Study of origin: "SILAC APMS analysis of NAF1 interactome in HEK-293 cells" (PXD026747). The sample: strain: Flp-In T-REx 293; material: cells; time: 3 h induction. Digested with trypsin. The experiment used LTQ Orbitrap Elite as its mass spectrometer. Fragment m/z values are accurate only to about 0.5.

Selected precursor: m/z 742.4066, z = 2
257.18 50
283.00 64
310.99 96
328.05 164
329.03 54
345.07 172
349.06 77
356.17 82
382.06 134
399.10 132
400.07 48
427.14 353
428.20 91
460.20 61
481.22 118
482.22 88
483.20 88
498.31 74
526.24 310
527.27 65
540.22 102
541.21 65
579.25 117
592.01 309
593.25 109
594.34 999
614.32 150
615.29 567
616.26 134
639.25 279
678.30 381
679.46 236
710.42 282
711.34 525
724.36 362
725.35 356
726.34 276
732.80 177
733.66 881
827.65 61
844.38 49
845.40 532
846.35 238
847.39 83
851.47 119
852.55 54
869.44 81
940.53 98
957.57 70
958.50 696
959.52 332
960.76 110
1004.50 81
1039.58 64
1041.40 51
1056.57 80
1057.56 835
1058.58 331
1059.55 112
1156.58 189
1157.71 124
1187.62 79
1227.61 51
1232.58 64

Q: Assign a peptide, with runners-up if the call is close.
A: AGGAAVVITEPEHTK(+4.03)
Estimated confidence: 99%

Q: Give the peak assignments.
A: 615.29 is y5 | 845.40 is y7 | 958.50 is y8 | 1057.56 is y9 | 1156.58 is y10 | 579.25 is y10²⁺ | 1227.61 is y11 | 614.32 is y11²⁺ | 678.30 is y13²⁺ | 257.18 is b4 | 328.05 is b5 | 427.14 is b6 | 526.24 is b7 | 639.25 is b8 | 869.44 is b10 | 1232.58 is b13 | 940.53 is y8-H2O | 1039.58 is y9-H2O | 851.47 is b10-H2O | 399.10 is a6 | 498.31 is a7 | 733.66 is p-H2O²⁺ | 428.20 is b6 13C | 527.27 is b7 13C | 616.26 is y5 13C | 846.35 is y7 13C | 852.55 is b10-H2O 13C | 959.52 is y8 13C | 1058.58 is y9 13C | 1157.71 is y10 13C